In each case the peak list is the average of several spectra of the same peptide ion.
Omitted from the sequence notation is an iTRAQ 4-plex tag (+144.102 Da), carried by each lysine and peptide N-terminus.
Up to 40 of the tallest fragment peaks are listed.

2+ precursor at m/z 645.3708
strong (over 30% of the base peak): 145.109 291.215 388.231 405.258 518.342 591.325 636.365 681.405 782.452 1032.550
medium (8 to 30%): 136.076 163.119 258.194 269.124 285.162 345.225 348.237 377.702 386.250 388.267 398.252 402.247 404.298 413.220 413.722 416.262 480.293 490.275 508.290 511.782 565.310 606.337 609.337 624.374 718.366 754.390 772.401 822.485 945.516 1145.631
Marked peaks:
291.215 y1
405.258 y2
518.342 y3
681.405 y4
782.452 y5
945.516 y6
1032.550 y7
258.194 b1
345.225 b2
508.290 b3
609.337 b4
772.401 b5
388.231 y2-NH3
490.275 b3-H2O
591.325 b4-H2O
754.390 b5-H2O
480.293 a3
636.365 prec-H2O++
136.076 immonium Y
145.109 cleaved tag
Best match: LSYTYINK
ID confidence: 0.99
Also possible: -
Theoretical neutral mass: 1288.7271 Da
Bonds covered: 7 of 7
Order not fixed by the main ion series: none

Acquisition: Species sampled: Plasmodium falciparum. The spectra were recorded with HCD fragmentation.